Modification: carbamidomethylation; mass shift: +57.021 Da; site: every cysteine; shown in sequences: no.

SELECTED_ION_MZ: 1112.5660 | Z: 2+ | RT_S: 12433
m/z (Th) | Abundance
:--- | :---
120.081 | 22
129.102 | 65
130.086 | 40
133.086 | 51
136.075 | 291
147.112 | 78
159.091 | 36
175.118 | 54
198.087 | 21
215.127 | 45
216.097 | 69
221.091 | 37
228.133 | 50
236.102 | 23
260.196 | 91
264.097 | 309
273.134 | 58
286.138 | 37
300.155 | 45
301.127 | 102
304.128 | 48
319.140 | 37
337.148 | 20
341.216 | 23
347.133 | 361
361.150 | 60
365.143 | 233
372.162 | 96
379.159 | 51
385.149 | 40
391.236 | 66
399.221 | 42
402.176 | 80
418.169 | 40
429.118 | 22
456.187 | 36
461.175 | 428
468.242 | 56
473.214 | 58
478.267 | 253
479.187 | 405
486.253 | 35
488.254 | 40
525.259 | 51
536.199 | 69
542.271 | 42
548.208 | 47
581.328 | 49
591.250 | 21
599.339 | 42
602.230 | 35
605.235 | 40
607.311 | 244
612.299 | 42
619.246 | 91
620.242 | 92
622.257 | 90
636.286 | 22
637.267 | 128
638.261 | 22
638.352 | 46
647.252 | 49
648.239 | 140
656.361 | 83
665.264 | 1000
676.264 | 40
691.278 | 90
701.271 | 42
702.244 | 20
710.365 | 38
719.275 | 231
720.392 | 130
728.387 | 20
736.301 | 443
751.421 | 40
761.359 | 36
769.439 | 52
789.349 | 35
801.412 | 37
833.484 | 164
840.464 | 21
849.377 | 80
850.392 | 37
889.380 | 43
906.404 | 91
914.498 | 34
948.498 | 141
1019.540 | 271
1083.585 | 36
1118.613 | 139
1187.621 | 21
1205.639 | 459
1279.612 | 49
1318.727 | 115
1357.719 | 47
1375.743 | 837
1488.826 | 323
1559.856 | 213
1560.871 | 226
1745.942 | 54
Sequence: [+43.0058]-GYTNWAIGLSVADLIESMLK (very strong, 99%)
Molecular formula: C100H158N24O31S; Theoretical neutral mass: 2223.1246 Da; Share of listed intensity explained: 80%; Cleavages seen: 18 of 19; From protein: L-lactate dehydrogenase B chain (LDHB, P07195); Protein positions: 247-266; Organism: Homo sapiens; Order taken from the database: G1-Y2
What each peak is:
y1	147.112
y2	260.196
y3	391.236
y4	478.267
y5	607.311
y6	720.392
y7	833.484
y8	948.498
y9	1019.540
y10	1118.613
y11	1205.639
y12	1318.727
y13	1375.743
y14	1488.826
y15	1559.856
y16	1745.942
b2	264.097
b3	365.143
b4	479.187
b5	665.264
b6	736.301
b7	849.377
b8	906.404
y1-H2O	129.102
y1-NH3	130.086
y11-H2O	1187.621
b3-H2O	347.133
b4-H2O	461.175
b5-H2O	647.252
b5-NH3	648.239
b6-NH3	719.275
b8-NH3	889.380
a2	236.102
a3	337.148
a5	637.267
int(TN-H2O)	198.087
int(TN)	216.097
int(NW-CO)	273.134
int(VAD)	286.138
int(ADL)	300.155
int(NW)	301.127
int(YTN-H2O)	361.150
int(NWA)	372.162
int(YTN)	379.159
int(VADL)	399.221
int(TNW)	402.176
int(TNWA)	473.214
imm Y	136.075
imm W	159.091
y15 isotope	1560.871

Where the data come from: The sample derives from Homo sapiens. The sample: run type: fraction series; strain: HEK293; material: cells; dose: 1 mg peptide; fraction: 01. Enzymatic digestion was performed using trypsin. Acquired with HCD fragmentation.